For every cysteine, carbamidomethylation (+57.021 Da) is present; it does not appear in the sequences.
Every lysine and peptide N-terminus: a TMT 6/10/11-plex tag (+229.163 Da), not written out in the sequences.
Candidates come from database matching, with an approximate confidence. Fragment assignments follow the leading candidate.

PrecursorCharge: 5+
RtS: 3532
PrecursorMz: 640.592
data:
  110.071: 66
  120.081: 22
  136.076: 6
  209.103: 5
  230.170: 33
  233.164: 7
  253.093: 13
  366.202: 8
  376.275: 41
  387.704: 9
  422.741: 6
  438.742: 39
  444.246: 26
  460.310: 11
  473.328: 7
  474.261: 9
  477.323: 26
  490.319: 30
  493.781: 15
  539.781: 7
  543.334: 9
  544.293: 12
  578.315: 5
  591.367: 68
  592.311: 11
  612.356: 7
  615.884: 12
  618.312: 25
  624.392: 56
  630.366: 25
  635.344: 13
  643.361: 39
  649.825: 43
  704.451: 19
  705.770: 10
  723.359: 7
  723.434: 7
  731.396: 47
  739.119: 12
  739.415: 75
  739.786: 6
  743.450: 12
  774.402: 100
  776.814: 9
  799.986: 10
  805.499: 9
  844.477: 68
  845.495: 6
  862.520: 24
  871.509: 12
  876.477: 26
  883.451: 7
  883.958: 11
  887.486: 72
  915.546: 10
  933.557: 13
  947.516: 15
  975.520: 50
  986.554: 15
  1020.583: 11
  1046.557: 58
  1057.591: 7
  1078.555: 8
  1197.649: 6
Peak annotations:
376.28: y1
230.17: tag ion
630.37: b4
739.12: y14+++
615.88: y6++
743.45: b5
871.51: b6
460.31: y3++
799.99: y10++
776.81: y15+++
543.33: b3
612.36: b4-H2O
Peptide: VVDSLQLTGTKPVATPVDWKK (90%)
Theoretical neutral mass: 3197.9199 Da; Matched intensity: 13%; Bonds covered: 9 of 20; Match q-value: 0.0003; Organism: Mus musculus; Residues whose order the peaks leave open: V1-D3, T8-K11, P12-T15, P16-D18, W19-K20
Probably mixed in: MQELLMAHDFTK (3+, m/z 641.35): y2 477.32, b3 618.31, y3 624.39, b4 731.40, y4 739.42, b5 844.48, y5 876.48, y6 947.52, b6 975.52, b7 1046.56, y7 1078.56

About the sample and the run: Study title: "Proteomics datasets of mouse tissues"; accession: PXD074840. The sample comes from Mus musculus. Conditions of this sample: strain: C57BL/6N; sex: male and female mixed in TMT set. Protease: trypsin. Peptides were fragmented with HCD and the spectra were recorded on Orbitrap Exploris 240.